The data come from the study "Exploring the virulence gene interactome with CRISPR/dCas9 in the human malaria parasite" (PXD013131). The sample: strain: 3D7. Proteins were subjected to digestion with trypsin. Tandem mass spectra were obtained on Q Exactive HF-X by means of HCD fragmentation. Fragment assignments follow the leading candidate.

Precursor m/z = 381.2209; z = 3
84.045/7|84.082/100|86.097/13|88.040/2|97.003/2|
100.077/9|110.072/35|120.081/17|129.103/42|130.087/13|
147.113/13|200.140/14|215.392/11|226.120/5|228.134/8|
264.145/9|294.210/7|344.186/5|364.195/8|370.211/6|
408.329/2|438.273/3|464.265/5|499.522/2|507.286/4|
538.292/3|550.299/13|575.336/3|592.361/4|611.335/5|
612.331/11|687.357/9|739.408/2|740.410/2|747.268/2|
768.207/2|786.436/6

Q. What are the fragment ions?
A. imm. Q-NH3 (84.045); imm. K-NH3 (84.082); imm. L/I (86.097); imm. H (110.072); imm. F (120.081); y1-H2O (129.103); y1-NH3 (130.087); y1 (147.113); b2-NH3 (226.120); y5++ (344.186); b6++ (370.211); b4-NH3 (438.273); int(NLVH) (464.265); y8++ (507.286); y4 (550.299); b5-NH3 (575.336); b5 (592.361); y5 (687.357); y6 (786.436)

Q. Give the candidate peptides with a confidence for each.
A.
1. KNLVHFQQK, probability 0.99